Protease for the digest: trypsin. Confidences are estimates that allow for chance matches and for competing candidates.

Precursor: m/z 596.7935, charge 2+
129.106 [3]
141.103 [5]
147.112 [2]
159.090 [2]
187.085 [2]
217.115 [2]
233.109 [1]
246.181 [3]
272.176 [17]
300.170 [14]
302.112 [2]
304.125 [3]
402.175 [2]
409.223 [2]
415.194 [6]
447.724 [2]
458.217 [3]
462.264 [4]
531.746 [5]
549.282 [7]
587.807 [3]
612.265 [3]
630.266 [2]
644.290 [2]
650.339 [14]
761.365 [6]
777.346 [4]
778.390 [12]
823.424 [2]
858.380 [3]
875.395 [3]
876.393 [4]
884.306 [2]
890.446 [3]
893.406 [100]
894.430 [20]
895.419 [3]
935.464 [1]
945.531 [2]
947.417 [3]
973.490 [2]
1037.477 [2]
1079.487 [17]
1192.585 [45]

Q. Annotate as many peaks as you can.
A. {"147.11": "y1 +K", "246.18": "y2 +V", "462.26": "y4 +SE", "549.28": "y5 +S", "650.34": "y6 +T", "778.39": "y7 +Q", "893.41": "y8 +D", "1079.49": "y9 +W", "300.17": "b2 +LW", "415.19": "b3 +D", "644.29": "b5 +QT", "947.42": "b8 +SSE", "761.37": "y7-NH3", "875.40": "y8-H2O", "876.39": "y8-NH3", "531.75": "y9-NH3++", "272.18": "a2", "587.81": "p-H2O++", "1192.59": "p", "302.11": "int WD", "159.09": "imm(W)"}

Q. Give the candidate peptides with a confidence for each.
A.
  LWDQTSSEVK (99%)

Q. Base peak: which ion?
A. Identity of m/z 893.406: y8 - the last 8 residues (DQTSSEVK), charge 1+.

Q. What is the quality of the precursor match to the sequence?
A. The computed m/z is 596.7959; the error is therefore -4.0 ppm.

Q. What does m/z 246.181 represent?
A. The peak at m/z 246.181 belongs to y2, i.e. the last 2 residues (VK), charge 1+.